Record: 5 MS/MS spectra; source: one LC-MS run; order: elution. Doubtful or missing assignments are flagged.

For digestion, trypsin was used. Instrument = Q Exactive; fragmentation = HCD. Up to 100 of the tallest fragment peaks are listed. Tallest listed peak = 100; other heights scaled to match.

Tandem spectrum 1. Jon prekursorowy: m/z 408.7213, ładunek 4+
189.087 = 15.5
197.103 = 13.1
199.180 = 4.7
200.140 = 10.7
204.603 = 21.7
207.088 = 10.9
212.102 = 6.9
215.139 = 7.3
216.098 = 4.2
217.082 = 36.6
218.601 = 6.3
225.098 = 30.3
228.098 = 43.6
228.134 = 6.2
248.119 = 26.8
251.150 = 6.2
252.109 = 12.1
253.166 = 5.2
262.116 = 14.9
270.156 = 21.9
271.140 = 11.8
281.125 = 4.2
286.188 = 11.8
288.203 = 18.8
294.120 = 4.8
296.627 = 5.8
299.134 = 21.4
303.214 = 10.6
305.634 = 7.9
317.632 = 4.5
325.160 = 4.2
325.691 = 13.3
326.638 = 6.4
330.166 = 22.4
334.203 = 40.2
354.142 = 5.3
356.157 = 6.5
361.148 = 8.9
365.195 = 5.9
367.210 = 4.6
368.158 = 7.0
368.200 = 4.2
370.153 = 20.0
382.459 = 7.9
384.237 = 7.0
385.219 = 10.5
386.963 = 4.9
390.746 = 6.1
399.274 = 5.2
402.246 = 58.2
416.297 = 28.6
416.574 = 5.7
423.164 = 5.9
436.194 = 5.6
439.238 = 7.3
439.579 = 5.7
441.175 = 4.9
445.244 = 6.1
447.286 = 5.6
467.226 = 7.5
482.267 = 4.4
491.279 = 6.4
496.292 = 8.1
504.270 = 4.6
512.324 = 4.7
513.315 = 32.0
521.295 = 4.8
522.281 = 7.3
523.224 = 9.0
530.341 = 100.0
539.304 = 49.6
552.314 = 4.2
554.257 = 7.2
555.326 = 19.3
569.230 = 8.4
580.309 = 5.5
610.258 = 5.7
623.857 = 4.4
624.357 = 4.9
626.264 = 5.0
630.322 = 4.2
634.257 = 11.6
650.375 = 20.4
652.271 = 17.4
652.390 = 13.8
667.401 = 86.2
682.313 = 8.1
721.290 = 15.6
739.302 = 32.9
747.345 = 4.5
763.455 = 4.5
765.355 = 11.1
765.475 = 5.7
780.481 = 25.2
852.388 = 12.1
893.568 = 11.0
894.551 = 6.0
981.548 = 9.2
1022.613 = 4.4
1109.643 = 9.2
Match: (+26)-SGGASHSELIHNLRK
Conf.: 75%
Precursor neutral mass: 1630.856 Da
Peaks accounted for: 189.087 = int(SE-CO) | 197.103 = int(SH-CO) | 200.140 = y3-NH3^2 | 207.088 = int(SH-H2O) | 216.098 = int(GAS) | 217.082 = int(SE) | 225.098 = int(SH) | 228.098 = b3 | 228.134 = int(NL) | 251.150 = int(IH) | 252.109 = int(HN) | 262.116 = b6^2 | 271.140 = a4 | 281.125 = b4-H2O | 286.188 = y2-NH3 | 296.627 = b7-H2O^2 | 299.134 = b4 | 303.214 = y2 | 305.634 = b7^2 | 325.691 = y5-NH3^2 | 330.166 = int(SEL) | 334.203 = y5^2 | 354.142 = int(HSE) | 361.148 = b8-H2O^2 | 365.195 = int(IHN) | 368.158 = b5-H2O | 370.153 = b8^2 | 384.237 = int(NLR) | 390.746 = y6^2 | 399.274 = y3-NH3 | 416.297 = y3 | 441.175 = int(SHSE) | 445.244 = y11^3 | 447.286 = y7^2 | 467.226 = int(HSEL) | 513.315 = y4-NH3 | 521.295 = int(HNLR) | 523.224 = b6 | 530.341 = y4 | 555.326 = y9^2 | 610.258 = b7 | 623.857 = y10^2 | 624.357 = y10^2 iso1 | 650.375 = y5-NH3 | 667.401 = y5 | 721.290 = b8-H2O | 739.302 = b8 | 763.455 = y6-NH3 | 780.481 = y6 | 852.388 = b9 | 893.568 = y7 | 1022.613 = y8 | 1109.643 = y9

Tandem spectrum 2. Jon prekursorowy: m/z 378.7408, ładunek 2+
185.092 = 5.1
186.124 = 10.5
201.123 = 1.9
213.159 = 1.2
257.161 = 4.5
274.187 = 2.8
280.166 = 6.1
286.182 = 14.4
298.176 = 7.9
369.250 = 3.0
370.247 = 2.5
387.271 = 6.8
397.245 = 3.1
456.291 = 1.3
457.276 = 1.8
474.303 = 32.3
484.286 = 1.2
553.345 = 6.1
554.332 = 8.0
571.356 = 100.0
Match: GKPSLVR
Conf.: 98%
Formula: C33H61N11O9 | Calculated monoisotopic mass: 755.4654 Da | Precursor mass error: +2.2 ppm | Bonds covered: 4 of 6 | Precursor neutral mass: 755.467 Da
Peaks accounted for: 185.092 = int(PS) | 186.124 = b2 | 201.123 = int(SL) | 213.159 = int(LV) | 257.161 = y2-NH3 | 274.187 = y2 | 280.166 = int(PSL-H2O) | 286.182 = y5^2 | 298.176 = int(PSL) | 370.247 = y3-NH3 | 387.271 = y3 | 397.245 = int(PSLV) | 456.291 = y4-H2O | 457.276 = y4-NH3 | 474.303 = y4 | 553.345 = y5-H2O | 554.332 = y5-NH3 | 571.356 = y5

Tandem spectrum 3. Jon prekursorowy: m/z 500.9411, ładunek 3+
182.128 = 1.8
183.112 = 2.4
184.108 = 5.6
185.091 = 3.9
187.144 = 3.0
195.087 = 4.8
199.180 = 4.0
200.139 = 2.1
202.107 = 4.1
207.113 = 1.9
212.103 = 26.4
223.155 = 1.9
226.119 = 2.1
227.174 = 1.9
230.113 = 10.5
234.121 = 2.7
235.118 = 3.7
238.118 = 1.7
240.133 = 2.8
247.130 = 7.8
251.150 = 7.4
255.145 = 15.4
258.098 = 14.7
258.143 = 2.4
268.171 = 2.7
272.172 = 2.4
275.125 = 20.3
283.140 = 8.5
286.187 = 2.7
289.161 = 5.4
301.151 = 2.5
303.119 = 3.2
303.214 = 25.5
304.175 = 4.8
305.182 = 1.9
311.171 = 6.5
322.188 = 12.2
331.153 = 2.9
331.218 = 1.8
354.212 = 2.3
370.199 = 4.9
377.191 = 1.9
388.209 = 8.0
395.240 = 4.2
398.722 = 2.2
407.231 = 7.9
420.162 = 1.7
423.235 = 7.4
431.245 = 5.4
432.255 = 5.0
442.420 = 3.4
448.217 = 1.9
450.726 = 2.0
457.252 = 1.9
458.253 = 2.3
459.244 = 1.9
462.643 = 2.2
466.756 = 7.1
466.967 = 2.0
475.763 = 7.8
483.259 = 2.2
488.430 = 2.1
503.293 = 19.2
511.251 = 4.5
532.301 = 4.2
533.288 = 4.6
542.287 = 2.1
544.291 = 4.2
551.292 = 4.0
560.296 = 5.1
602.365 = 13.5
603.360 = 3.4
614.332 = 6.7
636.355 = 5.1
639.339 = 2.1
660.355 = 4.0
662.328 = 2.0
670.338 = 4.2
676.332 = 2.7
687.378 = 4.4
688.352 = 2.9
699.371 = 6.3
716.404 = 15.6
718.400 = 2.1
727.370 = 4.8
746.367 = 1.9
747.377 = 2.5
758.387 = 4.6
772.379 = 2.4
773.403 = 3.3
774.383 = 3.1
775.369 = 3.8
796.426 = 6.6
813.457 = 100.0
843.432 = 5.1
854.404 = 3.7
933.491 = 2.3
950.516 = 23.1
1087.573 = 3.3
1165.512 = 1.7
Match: GATAIHHPNVAEKR
Conf.: 99%
Formula: C64H105N23O19 | Calculated monoisotopic mass: 1499.7957 Da | Precursor mass error: +3.8 ppm | Bonds covered: 11 of 13 | Source protein: Lysyl endopeptidase (Q7M135) | Precursor neutral mass: 1499.801 Da
Peaks accounted for: 212.103 = b3-H2O | 223.155 = int(IH-CO) | 230.113 = b3 | 235.118 = int(HP) | 240.133 = int(EK-H2O) | 247.130 = int(HH-CO) | 251.150 = int(IH) | 258.143 = int(EK) | 275.125 = int(HH) | 283.140 = b4-H2O | 286.187 = y2-NH3 | 301.151 = b4 | 303.214 = y2 | 311.171 = int(PNV) | 322.188 = int(AIH) | 388.209 = int(IHH) | 398.722 = y7-NH3^2 | 407.231 = y7^2 | 423.235 = int(TAIH) | 432.255 = y3 | 458.253 = y12^3 | 459.244 = int(AIHH) | 466.756 = y8-H2O^2 | 475.763 = y8^2 | 503.293 = y4 | 511.251 = int(PNVAE) | 533.288 = b6-H2O | 544.291 = y9^2 | 551.292 = b6 | 602.365 = y5 | 636.355 = y11^2 | 660.355 = a7 | 670.338 = b7-H2O | 688.352 = b7 | 699.371 = y6-NH3 | 716.404 = y6 | 796.426 = y7-NH3 | 813.457 = y7 | 933.491 = y8-NH3 | 950.516 = y8 | 1087.573 = y9

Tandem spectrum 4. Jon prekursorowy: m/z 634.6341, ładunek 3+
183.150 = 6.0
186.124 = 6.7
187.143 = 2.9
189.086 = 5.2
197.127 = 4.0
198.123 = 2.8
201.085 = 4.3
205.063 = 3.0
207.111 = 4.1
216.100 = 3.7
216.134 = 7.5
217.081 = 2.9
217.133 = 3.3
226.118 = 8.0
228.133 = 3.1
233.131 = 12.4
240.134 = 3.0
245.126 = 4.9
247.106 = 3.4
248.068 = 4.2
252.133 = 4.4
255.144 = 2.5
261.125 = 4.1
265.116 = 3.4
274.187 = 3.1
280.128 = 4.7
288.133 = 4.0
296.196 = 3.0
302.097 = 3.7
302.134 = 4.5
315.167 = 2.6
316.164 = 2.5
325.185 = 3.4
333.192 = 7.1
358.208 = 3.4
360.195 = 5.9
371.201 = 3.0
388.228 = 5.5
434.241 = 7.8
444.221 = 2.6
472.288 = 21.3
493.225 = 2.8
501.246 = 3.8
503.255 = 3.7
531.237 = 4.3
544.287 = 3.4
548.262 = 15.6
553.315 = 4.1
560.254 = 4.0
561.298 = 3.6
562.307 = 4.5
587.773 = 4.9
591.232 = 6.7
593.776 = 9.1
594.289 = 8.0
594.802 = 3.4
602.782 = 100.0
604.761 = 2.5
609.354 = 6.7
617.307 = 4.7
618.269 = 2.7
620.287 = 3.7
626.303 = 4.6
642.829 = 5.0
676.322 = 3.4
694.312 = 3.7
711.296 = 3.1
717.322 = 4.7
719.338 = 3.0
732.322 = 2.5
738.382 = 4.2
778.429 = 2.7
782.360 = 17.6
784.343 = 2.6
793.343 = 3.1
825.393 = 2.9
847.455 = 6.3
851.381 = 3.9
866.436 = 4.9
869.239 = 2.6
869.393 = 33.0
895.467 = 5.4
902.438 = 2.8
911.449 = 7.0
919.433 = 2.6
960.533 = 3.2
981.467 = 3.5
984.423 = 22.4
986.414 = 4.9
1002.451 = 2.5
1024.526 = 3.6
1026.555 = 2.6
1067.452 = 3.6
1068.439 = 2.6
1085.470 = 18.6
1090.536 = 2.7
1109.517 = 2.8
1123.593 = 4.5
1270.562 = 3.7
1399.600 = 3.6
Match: TSKWEK(cam)TDSFSC(cam)NVR
Conf.: 65%
Alternatives: TSKWE(cam)KTDSFSC(cam)NVR (5%)
Positional isomers that this scan does not fully resolve.
Precursor neutral mass: 1900.880 Da
Peaks accounted for for the leading candidate: 189.086 = b2 | 252.133 = b4^2 | 274.187 = y2 | 371.201 = y3-NH3 | 388.228 = y3 | 444.221 = int(KWE) | 501.246 = int(WEK(cam)) | 503.255 = b4 | 531.237 = y4-NH3 | 548.262 = y4 | 618.269 = y5-NH3 | 782.360 = y6 | 784.343 = y12-H2O^2 | 793.343 = y12^2 | 851.381 = y7-H2O | 869.393 = y7 | 984.423 = y8 | 1067.452 = y9-H2O | 1068.439 = y9-NH3 | 1085.470 = y9 | 1270.562 = y10 | 1399.600 = y11

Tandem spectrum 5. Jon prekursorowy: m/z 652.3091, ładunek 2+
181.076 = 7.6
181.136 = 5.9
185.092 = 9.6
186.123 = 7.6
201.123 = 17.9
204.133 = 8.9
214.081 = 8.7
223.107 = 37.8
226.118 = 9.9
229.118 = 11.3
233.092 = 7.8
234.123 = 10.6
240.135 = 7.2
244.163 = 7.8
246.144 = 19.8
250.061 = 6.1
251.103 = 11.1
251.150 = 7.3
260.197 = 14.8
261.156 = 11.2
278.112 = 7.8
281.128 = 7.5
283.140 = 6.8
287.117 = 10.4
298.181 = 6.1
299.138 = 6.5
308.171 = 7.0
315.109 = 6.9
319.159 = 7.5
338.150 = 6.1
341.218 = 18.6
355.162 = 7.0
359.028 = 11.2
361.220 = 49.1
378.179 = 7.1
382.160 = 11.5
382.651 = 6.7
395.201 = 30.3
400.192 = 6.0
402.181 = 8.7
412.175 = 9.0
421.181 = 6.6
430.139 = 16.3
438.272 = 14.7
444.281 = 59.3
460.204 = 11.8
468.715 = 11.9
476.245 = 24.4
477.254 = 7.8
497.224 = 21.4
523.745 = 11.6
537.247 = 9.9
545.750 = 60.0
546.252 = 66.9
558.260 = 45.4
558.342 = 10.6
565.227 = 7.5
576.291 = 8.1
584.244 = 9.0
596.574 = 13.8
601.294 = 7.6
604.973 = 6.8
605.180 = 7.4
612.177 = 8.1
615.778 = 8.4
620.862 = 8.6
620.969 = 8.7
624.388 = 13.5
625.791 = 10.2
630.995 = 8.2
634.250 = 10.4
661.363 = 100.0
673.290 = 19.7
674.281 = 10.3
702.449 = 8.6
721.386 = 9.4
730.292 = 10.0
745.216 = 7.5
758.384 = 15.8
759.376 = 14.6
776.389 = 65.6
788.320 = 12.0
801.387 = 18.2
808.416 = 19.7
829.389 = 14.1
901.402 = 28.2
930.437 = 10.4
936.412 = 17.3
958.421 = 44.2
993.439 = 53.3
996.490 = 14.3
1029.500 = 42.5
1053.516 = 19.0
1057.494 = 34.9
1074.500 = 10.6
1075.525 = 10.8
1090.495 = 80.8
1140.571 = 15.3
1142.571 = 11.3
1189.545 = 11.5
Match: YSGSTSYNPSLK
Conf.: 85%
Formula: C57H86N14O21 | Calculated monoisotopic mass: 1302.6092 Da | Precursor mass error: -4.3 ppm | Bonds covered: 7 of 11 | Precursor neutral mass: 1302.604 Da
Peaks accounted for: 223.107 = a2 | 233.092 = b2-H2O | 251.103 = b2 | 260.197 = y2 | 444.281 = y4 | 565.227 = b6-H2O | 721.386 = y6 | 808.416 = y7 | 996.490 = y9 | 1053.516 = y10 | 1140.571 = y11